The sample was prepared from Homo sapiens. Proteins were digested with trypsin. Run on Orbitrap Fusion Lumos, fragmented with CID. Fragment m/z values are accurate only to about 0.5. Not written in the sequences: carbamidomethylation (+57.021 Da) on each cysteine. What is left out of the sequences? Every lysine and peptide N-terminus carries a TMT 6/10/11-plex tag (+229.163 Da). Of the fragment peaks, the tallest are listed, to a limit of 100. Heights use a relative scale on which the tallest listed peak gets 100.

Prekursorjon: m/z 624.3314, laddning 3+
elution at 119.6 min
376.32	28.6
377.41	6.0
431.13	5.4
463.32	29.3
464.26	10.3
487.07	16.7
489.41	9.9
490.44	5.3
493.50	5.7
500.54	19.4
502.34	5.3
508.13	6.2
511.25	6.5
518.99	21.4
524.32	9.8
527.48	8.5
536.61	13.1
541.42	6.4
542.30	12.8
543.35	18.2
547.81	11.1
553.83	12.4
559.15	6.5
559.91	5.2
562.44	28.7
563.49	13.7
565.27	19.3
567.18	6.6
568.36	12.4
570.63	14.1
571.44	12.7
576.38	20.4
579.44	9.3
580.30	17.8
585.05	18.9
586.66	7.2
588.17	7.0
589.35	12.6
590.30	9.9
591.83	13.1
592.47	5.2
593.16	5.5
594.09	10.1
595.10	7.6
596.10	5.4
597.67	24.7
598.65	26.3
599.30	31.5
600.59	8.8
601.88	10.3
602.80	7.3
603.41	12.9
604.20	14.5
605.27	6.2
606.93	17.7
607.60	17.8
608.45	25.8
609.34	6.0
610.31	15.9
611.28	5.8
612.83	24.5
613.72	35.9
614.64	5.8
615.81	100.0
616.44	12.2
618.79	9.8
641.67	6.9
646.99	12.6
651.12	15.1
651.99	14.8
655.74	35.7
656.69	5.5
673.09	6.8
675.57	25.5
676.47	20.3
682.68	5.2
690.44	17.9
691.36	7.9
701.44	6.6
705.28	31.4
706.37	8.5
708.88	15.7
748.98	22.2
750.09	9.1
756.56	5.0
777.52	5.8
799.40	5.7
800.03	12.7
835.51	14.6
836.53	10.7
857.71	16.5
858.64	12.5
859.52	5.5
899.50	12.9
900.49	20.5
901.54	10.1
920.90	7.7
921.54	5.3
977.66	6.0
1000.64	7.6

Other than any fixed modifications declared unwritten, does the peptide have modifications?
No modifications to list.

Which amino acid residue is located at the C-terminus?
K, lysine.

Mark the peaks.
- y1 +K, 376.32
- y2 +S, 463.32
- y3 +V, 562.44
- y4 +L, 675.57
- y5 +C, 835.51
- y6++ +H, 487.07
- y7++ +Y, 568.36
- b5, 899.50
- b6++ +H, 518.99
- b8++ +CL, 655.74
- b9++ +V, 705.28
- y1 isotope, 377.41
- y2 isotope, 464.26
- y3 isotope, 563.49

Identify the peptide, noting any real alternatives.
YDDLYHCLVSK
Reliability: very strong, 98%

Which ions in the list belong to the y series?
y1, y2, y3, y4, y5, y6 and y7.

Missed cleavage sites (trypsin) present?
Zero missed sites.